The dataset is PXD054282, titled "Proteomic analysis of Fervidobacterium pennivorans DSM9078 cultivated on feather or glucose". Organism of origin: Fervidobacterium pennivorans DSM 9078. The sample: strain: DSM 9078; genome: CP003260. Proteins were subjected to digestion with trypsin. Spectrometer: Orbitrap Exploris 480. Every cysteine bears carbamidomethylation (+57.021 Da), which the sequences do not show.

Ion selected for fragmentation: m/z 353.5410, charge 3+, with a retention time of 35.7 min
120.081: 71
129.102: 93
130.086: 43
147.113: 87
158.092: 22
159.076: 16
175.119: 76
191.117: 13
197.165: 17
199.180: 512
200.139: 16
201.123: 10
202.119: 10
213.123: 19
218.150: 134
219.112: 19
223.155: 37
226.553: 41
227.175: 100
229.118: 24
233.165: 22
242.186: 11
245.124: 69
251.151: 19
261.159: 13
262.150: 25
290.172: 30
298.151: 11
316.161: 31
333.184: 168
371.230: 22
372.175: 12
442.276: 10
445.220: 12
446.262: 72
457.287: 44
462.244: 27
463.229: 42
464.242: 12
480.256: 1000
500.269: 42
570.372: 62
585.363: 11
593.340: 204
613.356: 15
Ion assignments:
147.113	y(1) +K
218.150	y(2) +A
446.262	y(4) +LD
242.186	b(2) +KL
371.230	b(3) +E
500.269	b(4) +E
613.356	b(5) +I
129.102	y(1)-H2O
130.086	y(1)-NH3
200.139	y(2)-H2O
201.123	y(2)-NH3
585.363	a(5)
Best hit: KLEEILDAK
Certainty: 90%
Not ruled out: none
PTMs: none; Molecular formula: C47H83N11O16; Monoisotopic mass: 1057.6019 Da; Precursor mass error: -0.7 ppm; Intensity explained: 17%; Bond coverage: 6 of 8; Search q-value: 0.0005; Organism: Fervidobacterium pennivorans